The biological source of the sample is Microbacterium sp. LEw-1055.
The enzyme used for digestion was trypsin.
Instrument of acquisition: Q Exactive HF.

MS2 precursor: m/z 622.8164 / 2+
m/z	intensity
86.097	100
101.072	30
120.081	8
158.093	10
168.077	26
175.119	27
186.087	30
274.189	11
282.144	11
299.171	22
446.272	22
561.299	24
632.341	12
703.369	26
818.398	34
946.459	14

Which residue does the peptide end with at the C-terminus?
Residue: arginine (R).

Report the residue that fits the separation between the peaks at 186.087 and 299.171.
That is a gap of 113.084, so it matches leucine or isoleucine (L/I) (residue mass 113.084).

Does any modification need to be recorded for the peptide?
No modifications to list.

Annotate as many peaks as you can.
y1 +R at 175.119 | y4 +ALS at 446.272 | y5 +D at 561.299 | y6 +A at 632.341 | y7 +A at 703.369 | y8 +D at 818.398 | y9 +Q at 946.459 | b2 +QG at 186.087 | b3 +L at 299.171 | b2-H2O at 168.077 | b3-NH3 at 282.144 | a1 at 101.072 | a2 at 158.093 | Imm-L/I at 86.097

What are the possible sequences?
QGLQDAADALSR
Probability: 99%